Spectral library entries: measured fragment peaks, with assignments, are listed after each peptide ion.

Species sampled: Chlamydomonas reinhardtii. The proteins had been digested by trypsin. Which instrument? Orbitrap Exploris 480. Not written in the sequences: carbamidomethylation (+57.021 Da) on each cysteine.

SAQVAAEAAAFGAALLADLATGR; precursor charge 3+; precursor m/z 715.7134
154.586  10
159.077  13 "b(2)"
175.120  43 "y(1)"
181.715  11
185.166  39
198.017  11
200.104  16 "internal AQ"
258.147  11
287.135  25 "b(3)"
355.008  11
386.204  19 "b(4)"
386.348  11
404.226  18 "y(4)"
517.311  39 "y(5)"
543.258  13
544.261  24
629.406  13
632.338  30 "y(6)"
637.030  15
646.358  11
697.394  12
703.374  80 "y(7)"
731.926  30
741.324  13
747.342  15
816.458  56 "y(8)"
837.963  75
838.462  100
870.430  15 "b(10)"
871.451  12
916.510  17
929.541  29 "y(9)"
966.533  90
1000.583  27 "y(10)"
1053.493  12
1071.625  20 "y(11)"
1128.641  30 "y(12)"
1172.573  13
1256.739  14
Probability: 99%

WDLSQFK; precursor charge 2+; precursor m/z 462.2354
147.113  20 "y(1)"
149.046  11
155.083  5
158.061  7
159.092  80 "W immonium"
159.100  5
166.087  12
170.060  50
173.129  7
175.119  17
177.103  6
183.150  12
185.166  8
187.088  10
187.109  4
197.129  4
201.124  8
204.102  33
208.097  22
211.145  6
213.088  7
221.129  9
225.044  7
229.119  5
230.129  8
239.096  6
241.093  5
244.165  22
248.106  15
249.110  17
250.125  6
255.109  5
258.125  5
260.108  7
270.124  22
271.143  7
272.135  11
272.173  5
277.136  8
283.146  12
285.088  10
294.182  14 "y(2)"
298.120  6
301.059  8
302.115  6 "b(2)"
305.130  12
306.679  11
307.179  20
311.141  9
322.156  19
333.125  4
335.690  14
342.181  6
342.684  11
345.181  27
352.161  6
359.029  12
362.208  9
369.189  7
373.186  8
383.242  4
400.267  20
402.247  11
407.210  8
416.721  6
417.545  5
417.723  11
426.205  8
429.089  11
444.221  6
453.722  16 "precursor-NH3²⁺"
501.748  10
509.271  17 "y(4)"
510.765  8
515.294  16
516.297  16
541.275  13
542.279  15
561.770  9
565.277  5
565.778  12
566.277  22
590.278  6
612.347  31
613.351  41
616.342  6
622.357  21 "y(5)"
625.319  6
625.815  31
652.353  7
669.369  69
670.372  100
705.348  8
713.340  14
737.384  44 "y(6)"
832.431  22
833.435  47
887.388  5
1020.516  7
1131.553  7
Probability: 98%

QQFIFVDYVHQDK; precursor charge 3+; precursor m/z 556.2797
155.119  11
157.135  10
159.092  9
173.130  11
175.120  31
183.114  12
183.150  22
185.166  16
195.077  8
197.129  8
201.124  80
203.139  19
209.104  39
211.145  11
212.103  18
219.150  65
223.073  9
223.120  12
228.135  8
229.119  30
233.093  10
233.165  74
239.115  28 "b(2)-H2O"
240.098  49 "b(2)-NH3"
242.151  8
247.145  18
249.111  17
251.103  19
257.125  15 "b(2)"
261.160  33
264.134  8 "y(4)²⁺"
266.125  30
272.137  10
279.099  14
286.151  14
318.167  9
323.147  16
324.131  17
326.172  38
341.161  15
341.651  19
343.174  16
346.209  9
359.173  10
362.172  17 "internal FVD"
372.189  23 "y(3)-H2O"
373.173  13 "y(3)-NH3"
380.694  8
381.150  14 "internal HQD"
386.183  33 "b(3)-H2O"
387.165  36 "b(3)-NH3"
390.199  21 "y(3)"
395.200  10 "y(6)²⁺"
399.178  13
431.179  8
437.191  22
438.173  42
452.713  8 "y(7)²⁺"
454.206  17
455.713  9
471.274  10
492.221  8
499.268  45 "b(4)-H2O"
509.246  9 "y(4)-H2O"
515.227  13 "internal DYVH"
527.259  82 "y(4)"
548.301  9
567.235  11
575.114  8
575.782  18 "y(9)²⁺"
584.259  52
585.243  100
626.326  35 "y(5)"
635.185  9
643.287  13
646.337  32 "b(5)-H2O"
653.308  8
676.161  8
676.314  14
682.301  9
701.398  12
724.343  16
742.358  9
758.314  10
760.380  18
767.384  9
789.393  31 "y(6)"
794.403  9
795.385  28
814.478  16
850.278  10
860.433  22 "b(7)-H2O"
893.392  11
904.418  81 "y(7)"
909.425  28
910.414  58
966.411  11
1003.490  28 "y(8)"
1150.555  21 "y(9)"
1151.555  24 "y(9)+i"
Probability: 99%

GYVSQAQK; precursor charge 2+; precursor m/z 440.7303
143.082  6
147.077  2
147.113  7 "y(1)"
157.061  3
159.113  1 "internal VS-CO"
169.061  1
175.072  1
175.119  3
181.061  1
183.077  1
183.113  2
186.088  3
187.108  2 "internal VS"
193.098  100 "a(2)"
199.071  1
200.103  3 "internal QA"
201.124  2
204.134  3
210.026  1
212.021  3
216.098  10 "internal SQ"
217.082  3
221.092  28 "b(2)"
235.145  4 "internal YV-CO"
240.135  3
257.161  4 "y(2)-H2O"
258.145  7 "y(2)-NH3"
263.139  1 "internal YV"
275.139  2
275.172  8 "y(2)"
286.104  5
287.136  6 "internal SQA"
297.156  2 "internal VSQ-H2O"
299.650  2
304.114  3
304.162  3
311.136  1
311.172  2
315.167  2 "internal VSQ"
320.161  3 "b(3)"
328.162  2 "internal QAQ"
330.687  2 "y(6)²⁺"
346.209  14 "y(3)"
348.178  4
356.691  2
386.205  4 "internal VSQA"
388.690  8
415.194  3 "internal SQAQ"
417.218  2
438.224  2
456.258  2 "y(4)-H2O"
457.241  5 "y(4)-NH3"
474.268  5 "y(4)"
497.237  2
500.295  2
514.263  2
543.290  1 "y(5)-H2O"
544.272  5 "y(5)-NH3"
546.263  1
561.300  61 "y(5)"
564.292  2
589.775  1
595.272  2
596.276  3
598.294  4
642.357  3 "y(6)-H2O"
643.343  5 "y(6)-NH3"
660.368  50 "y(6)"
679.318  2
695.348  3
712.375  14
776.286  1
776.373  14
811.444  1
Probability: 99%